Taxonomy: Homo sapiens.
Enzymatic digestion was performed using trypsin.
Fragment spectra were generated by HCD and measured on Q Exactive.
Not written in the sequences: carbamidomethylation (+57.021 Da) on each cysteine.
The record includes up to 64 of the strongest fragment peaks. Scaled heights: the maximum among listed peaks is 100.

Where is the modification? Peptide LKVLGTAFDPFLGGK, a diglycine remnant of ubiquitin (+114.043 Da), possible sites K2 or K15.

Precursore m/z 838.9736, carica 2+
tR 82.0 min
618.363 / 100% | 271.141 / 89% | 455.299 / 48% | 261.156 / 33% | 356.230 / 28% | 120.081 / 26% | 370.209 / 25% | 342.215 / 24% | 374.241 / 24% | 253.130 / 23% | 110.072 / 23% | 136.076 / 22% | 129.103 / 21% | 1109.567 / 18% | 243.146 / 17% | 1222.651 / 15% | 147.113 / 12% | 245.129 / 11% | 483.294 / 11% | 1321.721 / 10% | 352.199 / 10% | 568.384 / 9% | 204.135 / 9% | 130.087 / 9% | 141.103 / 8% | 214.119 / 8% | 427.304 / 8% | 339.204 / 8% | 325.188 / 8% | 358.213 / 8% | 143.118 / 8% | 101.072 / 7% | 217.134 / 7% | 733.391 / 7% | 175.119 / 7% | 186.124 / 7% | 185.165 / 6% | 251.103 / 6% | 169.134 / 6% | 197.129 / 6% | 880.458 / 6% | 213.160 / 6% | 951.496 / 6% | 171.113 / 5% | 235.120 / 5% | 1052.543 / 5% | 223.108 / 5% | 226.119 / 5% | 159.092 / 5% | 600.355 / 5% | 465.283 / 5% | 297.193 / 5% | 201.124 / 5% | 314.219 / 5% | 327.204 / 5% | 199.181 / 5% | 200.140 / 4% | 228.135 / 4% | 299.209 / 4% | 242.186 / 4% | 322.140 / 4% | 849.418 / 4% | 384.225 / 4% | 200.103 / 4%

For b2 at 356.230, b3 at 455.299 and y6 at 618.363, K2 gives a match and placement on K15 gives none. Modified at K2: LK[GG]VLGTAFDPFLGGK.

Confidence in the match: 99%
Annotation: 120.081 [immonium F], 129.103 [y1-H2O], 130.087 [y1-NH3], 143.118 [int LG-CO], 147.113 [y1], 171.113 [int LG], 185.165 [int VL-CO], 186.124 [y2-H2O], 204.135 [y2], 213.160 [int VL], 217.134 [int PF-CO], 228.135 [int LGG], 243.146 [y3-H2O], 245.129 [int PF], 261.156 [y3], 314.219 [int K[GG]V-CO], 339.204 [b2-NH3], 342.215 [int K[GG]V], 356.230 [b2], 358.213 [int PFL], 374.241 [y4], 427.304 [a3], 455.299 [b3], 568.384 [b4], 618.363 [y6], 733.391 [y7], 880.458 [y8], 951.496 [y9], 1052.543 [y10], 1109.567 [y11], 1222.651 [y12], 1321.721 [y13]